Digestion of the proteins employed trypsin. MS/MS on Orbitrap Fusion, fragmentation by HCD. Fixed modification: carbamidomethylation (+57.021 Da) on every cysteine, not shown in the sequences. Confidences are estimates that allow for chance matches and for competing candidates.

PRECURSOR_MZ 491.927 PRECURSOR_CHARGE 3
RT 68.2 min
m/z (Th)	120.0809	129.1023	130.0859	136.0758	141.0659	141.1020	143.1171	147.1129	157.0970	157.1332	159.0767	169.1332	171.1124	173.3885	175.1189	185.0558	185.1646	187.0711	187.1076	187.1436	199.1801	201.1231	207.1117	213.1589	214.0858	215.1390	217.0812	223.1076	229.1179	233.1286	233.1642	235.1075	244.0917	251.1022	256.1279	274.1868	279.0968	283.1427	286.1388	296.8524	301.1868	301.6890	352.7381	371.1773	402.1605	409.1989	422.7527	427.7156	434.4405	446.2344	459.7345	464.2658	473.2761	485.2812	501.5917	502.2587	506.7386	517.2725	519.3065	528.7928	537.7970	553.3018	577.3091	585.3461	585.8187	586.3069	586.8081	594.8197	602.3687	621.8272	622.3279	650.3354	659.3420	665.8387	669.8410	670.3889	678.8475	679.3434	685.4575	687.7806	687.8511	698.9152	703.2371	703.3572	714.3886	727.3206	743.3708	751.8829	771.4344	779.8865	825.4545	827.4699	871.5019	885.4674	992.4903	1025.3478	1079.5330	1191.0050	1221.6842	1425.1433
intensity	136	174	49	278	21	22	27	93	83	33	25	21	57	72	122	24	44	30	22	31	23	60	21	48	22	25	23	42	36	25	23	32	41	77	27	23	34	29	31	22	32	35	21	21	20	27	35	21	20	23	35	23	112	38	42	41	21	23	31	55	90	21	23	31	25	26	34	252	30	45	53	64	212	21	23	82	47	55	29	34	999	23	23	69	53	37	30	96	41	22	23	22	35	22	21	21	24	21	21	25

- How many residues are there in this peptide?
  13 amino acid residues.

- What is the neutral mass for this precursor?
  1472.759 Da, from (m/z − 1.00728) × 3.

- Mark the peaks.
  y1 175.1189 | y5 602.3687 | y5²⁺ 301.6890 | y7²⁺ 422.7527 | y8²⁺ 473.2761 | y9²⁺ 537.7970 | y10²⁺ 594.8197 | y11²⁺ 659.3420 | y12²⁺ 687.8511 | b2 157.0970 | b3 286.1388 | b12²⁺ 650.3354 | y5-NH3 585.3461 | y6-NH3 714.3886 | y7-NH3 827.4699 | y8-H2O²⁺ 464.2658 | y9-H2O²⁺ 528.7928 | y10-H2O²⁺ 585.8187 | y10-NH3²⁺ 586.3069 | y12-H2O²⁺ 678.8475 | y12-NH3²⁺ 679.3434 | a2 129.1023 | int(SA-H2O) 141.0659 | int(SA) 159.0767 | int(GE) 187.0711 | int(TL-CO) 187.1436 | int(TL) 215.1390 | int(ES) 217.0812 | int(EN) 244.0917 | y10-NH3²⁺ 13C 586.8081

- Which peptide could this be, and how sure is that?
  VGENETLESALRR
ID confidence: 0.99
Could also be: none found

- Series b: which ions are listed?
  b2, b3 and b12.

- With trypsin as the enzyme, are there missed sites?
  The number of missed sites is 1: after R12.

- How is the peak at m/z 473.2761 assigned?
  The ion at m/z 473.2761 is y8²⁺, corresponding to the last 8 residues (TLESALRR), charge 2+.